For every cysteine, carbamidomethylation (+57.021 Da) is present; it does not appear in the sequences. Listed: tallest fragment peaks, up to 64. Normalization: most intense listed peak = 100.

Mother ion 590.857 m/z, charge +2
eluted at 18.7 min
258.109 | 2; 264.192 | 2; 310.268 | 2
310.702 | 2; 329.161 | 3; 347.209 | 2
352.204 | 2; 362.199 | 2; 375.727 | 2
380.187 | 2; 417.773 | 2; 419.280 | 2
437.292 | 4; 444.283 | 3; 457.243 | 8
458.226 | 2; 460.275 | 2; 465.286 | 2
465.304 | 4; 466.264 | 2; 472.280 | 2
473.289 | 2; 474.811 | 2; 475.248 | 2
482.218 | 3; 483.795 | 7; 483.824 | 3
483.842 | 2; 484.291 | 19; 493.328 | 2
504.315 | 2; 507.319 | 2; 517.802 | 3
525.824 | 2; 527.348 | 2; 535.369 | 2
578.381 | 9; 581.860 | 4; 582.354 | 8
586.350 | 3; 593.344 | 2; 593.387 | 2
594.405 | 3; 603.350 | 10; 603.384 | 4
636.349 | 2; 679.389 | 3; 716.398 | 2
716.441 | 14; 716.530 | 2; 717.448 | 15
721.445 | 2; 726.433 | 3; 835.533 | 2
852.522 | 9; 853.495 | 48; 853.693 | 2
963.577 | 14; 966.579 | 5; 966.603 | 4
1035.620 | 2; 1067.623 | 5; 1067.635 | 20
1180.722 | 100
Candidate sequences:
  ITLHLKQEAK - 0.99
Modifications: none
Monoisotopic mass: 1179.6976 Da
Explained intensity: 37%
Precursor neutral mass: 1179.699 Da
Matched peaks:
417.773  b7++
437.292  a4
457.243  y4-H2O
458.226  y4-NH3
465.286  b4
473.289  b8-H2O++
475.248  y4
483.795  y8++
517.802  b9++
578.381  b5
581.860  precursor-H2O++
582.354  precursor-NH3++
603.350  y5
716.441  y6
853.495  y7
963.577  b8
966.579  y8
1067.623  y9

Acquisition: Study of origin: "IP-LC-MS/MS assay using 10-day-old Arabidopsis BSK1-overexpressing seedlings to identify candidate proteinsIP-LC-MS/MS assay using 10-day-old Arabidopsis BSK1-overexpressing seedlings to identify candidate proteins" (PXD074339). Organism(s): Arabidopsis thaliana. Sample conditions: material: seedlings; time: 10 days; extract: anti-GFP immunoprecipitation. enzyme=trypsin. The spectra come from timsTOF Pro, and fragmentation was by CID.